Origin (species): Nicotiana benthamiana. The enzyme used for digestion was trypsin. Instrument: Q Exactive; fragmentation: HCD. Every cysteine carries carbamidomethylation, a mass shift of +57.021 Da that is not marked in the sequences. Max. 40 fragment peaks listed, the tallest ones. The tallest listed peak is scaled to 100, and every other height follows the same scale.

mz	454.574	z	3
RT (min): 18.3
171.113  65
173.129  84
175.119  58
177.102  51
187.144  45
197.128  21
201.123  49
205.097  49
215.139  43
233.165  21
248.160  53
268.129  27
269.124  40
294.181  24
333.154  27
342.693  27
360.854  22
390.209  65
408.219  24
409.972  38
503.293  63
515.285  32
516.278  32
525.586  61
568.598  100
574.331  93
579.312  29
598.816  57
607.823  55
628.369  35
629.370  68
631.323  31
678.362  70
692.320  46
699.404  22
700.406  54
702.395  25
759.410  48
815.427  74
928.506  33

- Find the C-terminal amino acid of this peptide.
  Lysine, written K.

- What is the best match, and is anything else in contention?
  FGTQIHTETVTK - 99%

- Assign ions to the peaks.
  y2 248.160, y6 678.362, y7 815.427, y7++ 408.219, y8 928.506, y10++ 579.312, y11++ 607.823, b2 205.097, y11-H2O++ 598.816, a2 177.102

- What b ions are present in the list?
  b2.

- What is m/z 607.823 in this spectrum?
  Assignment for m/z 607.823: y11++, i.e. the last 11 residues (GTQIHTETVTK), charge 2+.